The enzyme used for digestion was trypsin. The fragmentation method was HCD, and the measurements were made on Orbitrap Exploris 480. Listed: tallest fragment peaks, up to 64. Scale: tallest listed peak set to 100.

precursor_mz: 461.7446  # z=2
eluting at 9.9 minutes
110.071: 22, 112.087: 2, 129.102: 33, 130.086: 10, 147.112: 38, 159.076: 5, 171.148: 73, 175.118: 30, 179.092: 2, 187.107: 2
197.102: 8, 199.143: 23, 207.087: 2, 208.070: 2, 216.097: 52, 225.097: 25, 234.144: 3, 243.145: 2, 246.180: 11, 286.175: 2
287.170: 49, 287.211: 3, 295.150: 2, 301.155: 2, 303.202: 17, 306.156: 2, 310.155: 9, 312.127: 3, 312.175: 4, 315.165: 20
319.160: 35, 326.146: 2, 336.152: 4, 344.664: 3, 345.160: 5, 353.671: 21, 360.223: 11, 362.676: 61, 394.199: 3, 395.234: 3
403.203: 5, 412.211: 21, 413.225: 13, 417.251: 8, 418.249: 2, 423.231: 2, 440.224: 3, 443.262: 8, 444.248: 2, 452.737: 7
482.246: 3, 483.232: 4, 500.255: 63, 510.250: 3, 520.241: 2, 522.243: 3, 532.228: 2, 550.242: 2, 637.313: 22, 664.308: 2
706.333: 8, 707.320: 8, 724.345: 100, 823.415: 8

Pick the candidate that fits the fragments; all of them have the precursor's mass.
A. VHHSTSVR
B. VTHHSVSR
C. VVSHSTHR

C
The b and y ion matches total 3 for A, 3 for B and 13 for C.

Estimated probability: 0.99
Fragment annotation: 110.071 [imm. H], 112.087 [imm. R-NH3], 171.148 [a2], 175.118 [y1], 187.107 [int. VS], 197.102 [int. SH-CO], 199.143 [b2], 207.087 [int. SH-H2O], 225.097 [int. SH], 286.175 [b3], 295.150 [y2-NH3], 310.155 [y5-H2O 2+], 312.127 [int. SHS], 312.175 [y2], 319.160 [y5 2+], 326.146 [int. HST], 353.671 [y6-H2O 2+], 362.676 [y6 2+], 403.203 [y7-H2O 2+], 412.211 [y7 2+], 413.225 [y3], 423.231 [b4], 452.737 [precursor-H2O 2+], 482.246 [y4-H2O], 483.232 [y4-NH3], 500.255 [y4], 637.313 [y5], 706.333 [y6-H2O], 707.320 [y6-NH3], 724.345 [y6], 823.415 [y7]